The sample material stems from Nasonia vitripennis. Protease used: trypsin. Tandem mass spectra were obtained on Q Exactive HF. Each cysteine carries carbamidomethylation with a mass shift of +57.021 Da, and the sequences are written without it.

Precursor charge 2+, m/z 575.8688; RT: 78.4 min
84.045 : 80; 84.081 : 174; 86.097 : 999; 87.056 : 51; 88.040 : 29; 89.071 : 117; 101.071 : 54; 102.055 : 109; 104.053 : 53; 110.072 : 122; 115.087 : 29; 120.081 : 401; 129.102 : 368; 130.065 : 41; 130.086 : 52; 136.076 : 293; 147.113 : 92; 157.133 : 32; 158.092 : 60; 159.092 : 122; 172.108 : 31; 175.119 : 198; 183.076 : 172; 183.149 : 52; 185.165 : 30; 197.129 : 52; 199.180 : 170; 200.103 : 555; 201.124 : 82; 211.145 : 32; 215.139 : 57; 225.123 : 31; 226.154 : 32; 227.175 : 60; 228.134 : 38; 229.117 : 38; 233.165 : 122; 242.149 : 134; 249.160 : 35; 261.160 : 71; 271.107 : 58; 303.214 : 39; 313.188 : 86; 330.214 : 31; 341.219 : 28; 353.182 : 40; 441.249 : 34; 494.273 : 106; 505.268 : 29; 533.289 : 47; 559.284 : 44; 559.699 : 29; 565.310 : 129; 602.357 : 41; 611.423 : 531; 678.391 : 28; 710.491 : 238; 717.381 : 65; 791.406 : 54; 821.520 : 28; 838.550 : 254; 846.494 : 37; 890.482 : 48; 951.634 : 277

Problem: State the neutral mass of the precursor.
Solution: It is 1149.723 Da, since (m/z − 1.00728) × 2 gives that value.

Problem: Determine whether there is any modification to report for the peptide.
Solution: No, there is none to report.

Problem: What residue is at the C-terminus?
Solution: Arginine, written R.

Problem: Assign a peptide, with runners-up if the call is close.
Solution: AQLQVPLLLR (confidence 0.99)

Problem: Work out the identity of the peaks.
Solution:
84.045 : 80 Q-NH3 immonium; 84.081 : 174 unknown; 86.097 : 999 L/I immonium; 87.056 : 51 unknown; 88.040 : 29 unknown; 89.071 : 117 unknown; 101.071 : 54 Q immonium; 102.055 : 109 unknown; 104.053 : 53 unknown; 110.072 : 122 unknown; 115.087 : 29 unknown; 120.081 : 401 unknown; 129.102 : 368 unknown; 130.065 : 41 unknown; 130.086 : 52 unknown; 136.076 : 293 unknown; 147.113 : 92 unknown; 157.133 : 32 unknown; 158.092 : 60 y1-NH3; 159.092 : 122 unknown; 172.108 : 31 a2; 175.119 : 198 y1; 183.076 : 172 b2-NH3; 183.149 : 52 internal PL-CO; 185.165 : 30 unknown; 197.129 : 52 internal VP; 199.180 : 170 internal LL-CO; 200.103 : 555 b2; 201.124 : 82 unknown; 211.145 : 32 internal PL; 215.139 : 57 unknown; 225.123 : 31 unknown; 226.154 : 32 unknown; 227.175 : 60 internal LL; 228.134 : 38 internal QV; 229.117 : 38 unknown; 233.165 : 122 unknown; 242.149 : 134 internal QL; 249.160 : 35 unknown; 261.160 : 71 unknown; 271.107 : 58 unknown; 303.214 : 39 unknown; 313.188 : 86 b3; 330.214 : 31 unknown; 341.219 : 28 internal LQV; 353.182 : 40 unknown; 441.249 : 34 b4; 494.273 : 106 unknown; 505.268 : 29 unknown; 533.289 : 47 unknown; 559.284 : 44 unknown; 559.699 : 29 unknown; 565.310 : 129 unknown; 602.357 : 41 unknown; 611.423 : 531 y5; 678.391 : 28 unknown; 710.491 : 238 y6; 717.381 : 65 unknown; 791.406 : 54 unknown; 821.520 : 28 y7-NH3; 838.550 : 254 y7; 846.494 : 37 unknown; 890.482 : 48 unknown; 951.634 : 277 y8

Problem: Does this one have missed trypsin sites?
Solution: Zero missed sites.

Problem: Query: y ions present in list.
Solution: y1, y5, y6, y7 and y8.

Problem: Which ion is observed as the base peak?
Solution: The signal at m/z 86.097 corresponds to L/I immonium, namely the immonium ion of leucine or isoleucine.

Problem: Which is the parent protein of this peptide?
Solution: Vacuolar protein sorting-associated protein 16 homolog (A0A7M6UNF1), residues 544 to 553.